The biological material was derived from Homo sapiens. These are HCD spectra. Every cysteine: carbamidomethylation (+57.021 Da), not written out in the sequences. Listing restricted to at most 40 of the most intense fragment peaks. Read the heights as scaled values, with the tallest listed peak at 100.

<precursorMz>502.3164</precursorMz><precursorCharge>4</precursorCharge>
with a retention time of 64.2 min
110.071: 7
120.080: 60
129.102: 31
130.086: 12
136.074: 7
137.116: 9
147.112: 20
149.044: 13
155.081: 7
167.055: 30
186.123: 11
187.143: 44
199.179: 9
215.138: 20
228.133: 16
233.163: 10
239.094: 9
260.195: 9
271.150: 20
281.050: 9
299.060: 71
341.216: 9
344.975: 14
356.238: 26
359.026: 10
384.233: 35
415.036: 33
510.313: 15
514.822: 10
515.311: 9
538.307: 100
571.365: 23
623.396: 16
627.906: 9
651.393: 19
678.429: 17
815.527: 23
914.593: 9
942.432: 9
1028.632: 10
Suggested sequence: RNIPGITLLNVSKLNILK
Assignment confidence: 99%
Next best: none close
Modified residues: none | Molecular formula: C91H164N26O24 | Monoisotopic mass: 2005.2412 Da | Precursor error: -2.3 ppm | Intensity explained: 61% | Bond coverage: 12 of 17 | Source protein: Large ribosomal subunit protein uL4 (RPL4, P36578) | Position in protein: 222-239 | Measured neutral mass: 2005.236 Da
Peak assignments:
110.071: 7 n/a
120.080: 60 n/a
129.102: 31 y1-H2O
130.086: 12 y1-NH3
136.074: 7 n/a
137.116: 9 n/a
147.112: 20 y1
149.044: 13 n/a
155.081: 7 PG internal
167.055: 30 n/a
186.123: 11 n/a
187.143: 44 y3 2+
199.179: 9 n/a
215.138: 20 IT internal
228.133: 16 NI internal
233.163: 10 n/a
239.094: 9 n/a
260.195: 9 y2
271.150: 20 b2
281.050: 9 n/a
299.060: 71 n/a
341.216: 9 LLN internal
344.975: 14 n/a
356.238: 26 a3
359.026: 10 n/a
384.233: 35 b3
415.036: 33 n/a
510.313: 15 a5
514.822: 10 y9 2+
515.311: 9 n/a
538.307: 100 b5
571.365: 23 y10 2+
623.396: 16 a6
627.906: 9 y11 2+
651.393: 19 b6
678.429: 17 y12 2+
815.527: 23 y7
914.593: 9 y8
942.432: 9 n/a
1028.632: 10 y9